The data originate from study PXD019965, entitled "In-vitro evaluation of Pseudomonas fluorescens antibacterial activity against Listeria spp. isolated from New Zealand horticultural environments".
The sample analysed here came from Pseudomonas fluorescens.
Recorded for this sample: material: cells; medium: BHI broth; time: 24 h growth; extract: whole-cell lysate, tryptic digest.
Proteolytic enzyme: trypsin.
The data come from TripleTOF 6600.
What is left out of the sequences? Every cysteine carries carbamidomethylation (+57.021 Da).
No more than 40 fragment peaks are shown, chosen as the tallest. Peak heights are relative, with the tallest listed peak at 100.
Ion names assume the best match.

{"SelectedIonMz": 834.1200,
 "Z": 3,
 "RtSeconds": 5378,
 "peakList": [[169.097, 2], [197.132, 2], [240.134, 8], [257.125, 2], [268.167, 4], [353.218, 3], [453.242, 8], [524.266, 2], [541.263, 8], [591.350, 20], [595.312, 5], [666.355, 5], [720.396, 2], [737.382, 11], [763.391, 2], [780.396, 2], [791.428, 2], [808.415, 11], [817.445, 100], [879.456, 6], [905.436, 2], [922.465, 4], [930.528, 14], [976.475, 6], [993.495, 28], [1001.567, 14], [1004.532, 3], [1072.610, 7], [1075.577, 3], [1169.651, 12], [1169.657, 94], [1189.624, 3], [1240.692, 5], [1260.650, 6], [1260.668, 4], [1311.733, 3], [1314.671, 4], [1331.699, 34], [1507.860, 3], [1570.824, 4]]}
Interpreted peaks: 169.097: internal AP, 240.134: internal AAP, 257.125: b3, 268.167: internal APV, 353.218: internal PAAL, 453.242: b5, 541.263: internal PTEAAA, 591.350: y5, 595.312: internal PVPTEA, 720.396: y6, 780.396: b8, 817.445: y7, 905.436: b10-NH3, 922.465: b10, 930.528: y8, 976.475: b11-NH3, 993.495: b11, 1001.567: y9, 1072.610: y10, 1169.657: y11, 1189.624: b13, 1240.692: y12, 1260.650: b14, 1311.733: y13, 1314.671: b15-NH3, 1331.699: b15, 1507.860: y15, 1570.824: b18
Peptide: ANAPVPTEAAAPVAAPAALPEPSLFK, probability 99%
PTMs: none | Calculated mass: 2499.3373 Da | Error: +0.3 ppm | Bond coverage: 14 of 25 | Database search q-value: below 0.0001 | Order not shown by the fragments: A1-A3, P4-V5, P6-E8, P12-V13, P22-K26